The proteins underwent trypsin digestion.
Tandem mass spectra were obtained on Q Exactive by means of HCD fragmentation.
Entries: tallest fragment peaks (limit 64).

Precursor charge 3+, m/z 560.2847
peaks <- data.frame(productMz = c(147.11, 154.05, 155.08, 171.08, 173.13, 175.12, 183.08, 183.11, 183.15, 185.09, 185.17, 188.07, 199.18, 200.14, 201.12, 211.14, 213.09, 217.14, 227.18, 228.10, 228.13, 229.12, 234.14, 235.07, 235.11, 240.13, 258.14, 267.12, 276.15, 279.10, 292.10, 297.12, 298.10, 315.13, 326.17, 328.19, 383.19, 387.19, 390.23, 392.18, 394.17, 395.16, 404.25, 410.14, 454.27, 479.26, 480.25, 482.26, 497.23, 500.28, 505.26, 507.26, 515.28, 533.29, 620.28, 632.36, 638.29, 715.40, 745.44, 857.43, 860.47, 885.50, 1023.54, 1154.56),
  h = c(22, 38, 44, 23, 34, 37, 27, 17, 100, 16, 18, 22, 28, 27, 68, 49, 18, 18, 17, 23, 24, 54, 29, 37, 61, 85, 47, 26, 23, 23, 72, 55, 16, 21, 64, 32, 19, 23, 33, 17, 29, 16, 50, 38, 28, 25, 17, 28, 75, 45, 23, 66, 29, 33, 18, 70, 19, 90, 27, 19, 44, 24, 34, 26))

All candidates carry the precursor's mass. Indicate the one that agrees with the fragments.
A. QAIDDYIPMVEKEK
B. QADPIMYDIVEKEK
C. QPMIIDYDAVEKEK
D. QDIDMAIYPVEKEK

It's B: QADPIMYDIVEKEK. b and y ions matched to peaks: 6 for A, 10 for B, 5 for C and 5 for D.

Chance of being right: 0.99
Peaks accounted for:
- 147.11: y_1
- 183.08: b_2-NH3
- 258.14: y_2-H2O
- 276.15: y_2
- 297.12: b_3-H2O
- 298.10: b_3-NH3
- 315.13: b_3
- 326.17: internal DPI
- 328.19: internal DIV
- 387.19: internal EKE
- 394.17: b_4-H2O
- 395.16: b_4-NH3
- 404.25: y_3
- 410.14: internal MYD
- 507.26: b_5-H2O
- 515.28: y_4-H2O
- 533.29: y_4
- 620.28: internal PIMYD
- 632.36: y_5
- 638.29: b_6-H2O
- 745.44: y_6
- 860.47: y_7
- 1023.54: y_8
- 1154.56: y_9